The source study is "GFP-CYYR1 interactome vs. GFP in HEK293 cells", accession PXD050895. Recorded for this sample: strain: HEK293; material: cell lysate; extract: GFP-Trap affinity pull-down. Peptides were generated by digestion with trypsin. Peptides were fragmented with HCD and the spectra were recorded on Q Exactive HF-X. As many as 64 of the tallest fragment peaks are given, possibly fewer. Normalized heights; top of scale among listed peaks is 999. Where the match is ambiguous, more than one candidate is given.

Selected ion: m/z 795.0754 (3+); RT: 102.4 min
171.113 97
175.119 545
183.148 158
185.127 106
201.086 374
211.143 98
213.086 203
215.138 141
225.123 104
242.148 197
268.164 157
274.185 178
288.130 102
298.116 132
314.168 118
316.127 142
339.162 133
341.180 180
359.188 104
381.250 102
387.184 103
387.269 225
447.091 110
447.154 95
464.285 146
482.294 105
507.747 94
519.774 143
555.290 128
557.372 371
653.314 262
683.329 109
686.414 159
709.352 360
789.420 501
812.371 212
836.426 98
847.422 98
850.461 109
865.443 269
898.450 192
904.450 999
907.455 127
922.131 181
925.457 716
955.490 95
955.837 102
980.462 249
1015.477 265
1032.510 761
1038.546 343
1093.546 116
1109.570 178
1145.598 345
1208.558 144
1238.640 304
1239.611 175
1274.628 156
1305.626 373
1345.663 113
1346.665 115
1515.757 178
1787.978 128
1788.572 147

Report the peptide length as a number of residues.
21 residues.

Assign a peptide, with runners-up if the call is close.
[Gln->pyro-Glu]-QNLSKEELIAELQDCEGLIVR
Estimated confidence: 0.99

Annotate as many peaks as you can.
* 171.11 = int GL
* 175.12 = y1
* 185.13 = int IA
* 201.09 = int AE
* 242.15 = int LQ
* 274.19 = y2
* 314.17 = int IAE
* 339.16 = b3
* 387.18 = int KEE
* 387.27 = y3
* 507.75 = y9-18^2+
* 519.77 = b9^2+
* 555.29 = b10^2+
* 557.37 = y5
* 683.33 = b6
* 686.41 = y6
* 789.42 = y7
* 812.37 = b7
* 904.45 = y8
* 907.46 = b8-18
* 925.46 = b8
* 1015.48 = y9-17
* 1032.51 = y9
* 1038.55 = b9
* 1109.57 = b10
* 1145.60 = y10
* 1274.63 = y11
* 1345.66 = y12
* 1346.67 = y12 iso1

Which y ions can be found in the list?
y1, y2, y3, y5, y6, y7, y8, y9, y10, y11 and y12.

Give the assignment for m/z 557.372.
The peak at m/z 557.372 comes from y5, that is, the last 5 residues (GLIVR), charge 1+.

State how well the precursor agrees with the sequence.
m/z calculated: 795.0773. Resulting error: -2.4 ppm.